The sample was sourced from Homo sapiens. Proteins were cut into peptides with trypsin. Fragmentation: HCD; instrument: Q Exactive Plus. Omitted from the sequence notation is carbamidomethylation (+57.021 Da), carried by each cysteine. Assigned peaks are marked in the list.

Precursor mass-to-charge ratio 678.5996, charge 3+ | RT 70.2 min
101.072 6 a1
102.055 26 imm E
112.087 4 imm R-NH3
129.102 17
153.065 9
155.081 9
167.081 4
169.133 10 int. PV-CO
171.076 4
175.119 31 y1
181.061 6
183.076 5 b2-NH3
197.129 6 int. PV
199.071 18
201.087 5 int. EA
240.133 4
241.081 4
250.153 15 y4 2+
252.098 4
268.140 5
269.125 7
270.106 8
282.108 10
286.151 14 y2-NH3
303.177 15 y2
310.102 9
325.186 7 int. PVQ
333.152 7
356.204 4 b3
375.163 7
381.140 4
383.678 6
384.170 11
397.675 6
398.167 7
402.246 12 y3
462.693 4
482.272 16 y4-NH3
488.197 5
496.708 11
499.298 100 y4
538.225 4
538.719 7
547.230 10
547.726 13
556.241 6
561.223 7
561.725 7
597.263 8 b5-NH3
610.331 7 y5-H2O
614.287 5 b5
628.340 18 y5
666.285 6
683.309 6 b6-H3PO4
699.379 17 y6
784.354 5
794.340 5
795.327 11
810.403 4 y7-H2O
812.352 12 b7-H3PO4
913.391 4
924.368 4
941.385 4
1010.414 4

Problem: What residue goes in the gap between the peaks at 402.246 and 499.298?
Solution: Observed 97.052, residue mass 97.053, matched to proline (P).

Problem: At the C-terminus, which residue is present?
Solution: Arginine, written R.

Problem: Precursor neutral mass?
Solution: By the relation M = (m/z − 1.00728) × 3, M is 2032.777 Da.

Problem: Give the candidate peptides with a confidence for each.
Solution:
1. QAREES[+79.9663]EES[+79.9663]EAEPVQR, probability 0.99

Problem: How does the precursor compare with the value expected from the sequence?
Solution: The mass error is -0.3 ppm, as the calculated m/z is 678.5998.